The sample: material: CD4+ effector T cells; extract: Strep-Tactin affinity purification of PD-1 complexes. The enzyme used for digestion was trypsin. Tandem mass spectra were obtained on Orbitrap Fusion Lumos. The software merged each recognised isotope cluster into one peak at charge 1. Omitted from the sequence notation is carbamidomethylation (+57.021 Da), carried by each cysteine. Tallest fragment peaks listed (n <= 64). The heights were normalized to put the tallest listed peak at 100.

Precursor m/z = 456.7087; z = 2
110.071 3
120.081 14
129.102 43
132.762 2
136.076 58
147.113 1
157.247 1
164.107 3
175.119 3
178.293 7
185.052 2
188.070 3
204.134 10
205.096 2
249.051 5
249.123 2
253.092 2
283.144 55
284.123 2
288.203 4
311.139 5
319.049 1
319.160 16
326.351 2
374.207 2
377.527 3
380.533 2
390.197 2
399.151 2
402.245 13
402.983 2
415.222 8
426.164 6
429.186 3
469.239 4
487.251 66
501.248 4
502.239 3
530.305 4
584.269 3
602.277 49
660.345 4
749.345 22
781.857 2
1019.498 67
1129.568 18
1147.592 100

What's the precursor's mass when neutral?
911.403 Da [(m/z − 1.00728) × 2].

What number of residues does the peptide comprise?
Peptide length = 8 residues.

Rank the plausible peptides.
YFDPAN(deam)GK
Certainty: near certain

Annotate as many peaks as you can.
immonium F	120.081
y1-H2O	129.102
immonium Y	136.076
y1	147.113
y2	204.134
a2	283.144
int. DPA	284.123
b2	311.139
y3	319.160
y4	390.197
int. DPAN(deam)	399.151
b3	426.164
y5	487.251
y6-H2O	584.269
y6	602.277
y7	749.345

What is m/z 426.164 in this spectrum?
m/z 426.164 is assigned as b3, that is, the first 3 residues (YFD), charge 1+.

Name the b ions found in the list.
b2 and b3.

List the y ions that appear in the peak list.
y1, y2, y3, y4, y5, y6 and y7.